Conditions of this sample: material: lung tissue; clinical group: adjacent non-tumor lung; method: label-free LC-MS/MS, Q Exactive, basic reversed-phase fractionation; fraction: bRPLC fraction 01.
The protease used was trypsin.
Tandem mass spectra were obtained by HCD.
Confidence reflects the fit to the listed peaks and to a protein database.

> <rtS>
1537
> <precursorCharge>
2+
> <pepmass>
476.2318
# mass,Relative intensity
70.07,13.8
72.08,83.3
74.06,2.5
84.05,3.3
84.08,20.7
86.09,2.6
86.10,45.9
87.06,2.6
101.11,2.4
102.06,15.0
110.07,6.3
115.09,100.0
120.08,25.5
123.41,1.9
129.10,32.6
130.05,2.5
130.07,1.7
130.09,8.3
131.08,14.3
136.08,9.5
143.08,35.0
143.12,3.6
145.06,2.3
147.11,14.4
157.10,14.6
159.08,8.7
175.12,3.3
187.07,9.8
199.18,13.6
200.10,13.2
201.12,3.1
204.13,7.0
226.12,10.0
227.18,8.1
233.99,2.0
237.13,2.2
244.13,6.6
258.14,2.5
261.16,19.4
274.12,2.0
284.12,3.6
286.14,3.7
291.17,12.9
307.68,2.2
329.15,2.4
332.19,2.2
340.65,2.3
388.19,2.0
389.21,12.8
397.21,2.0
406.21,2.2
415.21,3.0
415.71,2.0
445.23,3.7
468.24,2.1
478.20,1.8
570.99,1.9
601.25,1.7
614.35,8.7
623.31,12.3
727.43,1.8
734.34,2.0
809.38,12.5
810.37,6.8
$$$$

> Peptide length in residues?
The peptide is 9 residues long.

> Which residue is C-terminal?
Residue: lysine (K).

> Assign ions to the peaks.
y1 +K 147.11, y2 +N 261.16, y3 +A 332.19, y4 +G 389.21, y6 +FS 623.31, y8 +GE 809.38, b1 +[+43.0058]-V 143.08, b2 +G 200.10, b3 +E 329.15, y1-H2O 129.10, y1-NH3 130.09, y2-NH3 244.13, y7-H2O 734.34, a1 115.09, int SG 145.06, int GE-CO 159.08, int GE 187.07, immonium V 72.08, immonium E-H2O 84.05, immonium K-NH3 84.08, immonium N 87.06, immonium K 101.11, immonium E 102.06, immonium F 120.08

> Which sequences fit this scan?
[+43.0058]-VGEFSGANK
Posterior probability: 0.99

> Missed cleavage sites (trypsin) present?
No, none.

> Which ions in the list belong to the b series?
b1, b2 and b3.

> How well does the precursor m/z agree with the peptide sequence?
Theory gives m/z 476.2302; the error is then +3.5 ppm.

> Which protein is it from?
Thioredoxin (TXN, P10599), residues 86 to 94.